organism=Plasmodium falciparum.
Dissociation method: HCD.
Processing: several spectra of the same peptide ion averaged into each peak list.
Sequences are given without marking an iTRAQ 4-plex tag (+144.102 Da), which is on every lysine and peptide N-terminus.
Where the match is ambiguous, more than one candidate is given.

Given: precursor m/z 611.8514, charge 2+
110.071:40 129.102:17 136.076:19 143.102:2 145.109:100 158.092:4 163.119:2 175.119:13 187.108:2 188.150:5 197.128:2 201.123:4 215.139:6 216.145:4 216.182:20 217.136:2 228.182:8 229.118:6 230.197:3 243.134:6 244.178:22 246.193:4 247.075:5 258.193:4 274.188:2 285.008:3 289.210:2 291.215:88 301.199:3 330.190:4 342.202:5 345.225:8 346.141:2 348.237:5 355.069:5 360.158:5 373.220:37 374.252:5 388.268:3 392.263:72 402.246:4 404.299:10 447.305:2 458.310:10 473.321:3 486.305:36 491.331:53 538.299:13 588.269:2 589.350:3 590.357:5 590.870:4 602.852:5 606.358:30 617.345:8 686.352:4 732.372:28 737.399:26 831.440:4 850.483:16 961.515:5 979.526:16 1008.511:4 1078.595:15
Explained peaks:
y1 +K	291.215
y2 +T	392.263
y3 +V	491.331
y4 +D	606.358
y5 +M	737.399
y6 +L	850.483
y7 +E	979.526
b1 +V	244.178
b2 +E	373.220
b3 +L	486.305
b4 +M	617.345
b5 +D	732.372
b6 +V	831.440
y1-NH3	274.188
y2-H2O	374.252
y3-H2O	473.321
y7-H2O	961.515
a1	216.182
a2	345.225
a3	458.310
a4	589.350
p-H2O++	602.852
internal VT	201.123
internal EL-CO	215.139
internal EL	243.134
internal MD	247.075
internal MDV	346.141
internal LMD	360.158
whole tag	145.109
Ranked matches:
1. VELMDVTK (confidence 99%)
Modifications: only the fixed ones
Cleavages seen: 7 of 7